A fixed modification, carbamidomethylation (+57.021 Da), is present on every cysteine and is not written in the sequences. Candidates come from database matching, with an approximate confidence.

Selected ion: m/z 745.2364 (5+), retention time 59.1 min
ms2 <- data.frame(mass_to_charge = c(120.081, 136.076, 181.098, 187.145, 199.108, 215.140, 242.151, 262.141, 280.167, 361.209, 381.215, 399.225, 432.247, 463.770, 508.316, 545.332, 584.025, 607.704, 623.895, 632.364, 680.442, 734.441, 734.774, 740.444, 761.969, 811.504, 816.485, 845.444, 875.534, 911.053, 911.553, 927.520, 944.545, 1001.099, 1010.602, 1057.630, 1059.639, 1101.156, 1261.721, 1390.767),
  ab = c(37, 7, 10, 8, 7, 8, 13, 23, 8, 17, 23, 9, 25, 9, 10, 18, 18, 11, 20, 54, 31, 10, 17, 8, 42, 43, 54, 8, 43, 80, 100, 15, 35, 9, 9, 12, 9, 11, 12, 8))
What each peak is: y2 262.141, y3 361.209, y4 432.247, y5 545.332, y6 632.364, y8 816.485, y9 944.545, y10 1057.630, y12 1261.721, y13 1390.767, b11++ 623.895, b12++ 680.442, b13++ 761.969, b13+++ 508.316, b14++ 811.504, b15++ 875.534, b15+++ 584.025, b16++ 911.053, b16+++ 607.704, b19++ 1059.639, b20+++ 740.444, y9-NH3 927.520, y9-H2O++ 463.770, b18-H2O++ 1001.099, b20-H2O++ 1101.156, internal-PT-H2O 181.098, internal-TI-CO 187.145, internal-PT 199.108, internal-TI 215.140, internal-LQ 242.151, internal-PTVT 399.225, immonium F 120.081, immonium Y 136.076, b16++ iso1 911.553
Peptide call: VLRKLPFLAHALYVQAPTVTIEGFLQALSLAVDK
Estimated confidence: confident
Calculated mass: 3721.1335 Da
Precursor error: +3.3 ppm
Protein's organism: Homo sapiens
Precursor neutral mass: 3721.146 Da

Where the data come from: Organism(s): Homo sapiens. Digestion enzyme: trypsin. The fragmentation method was HCD.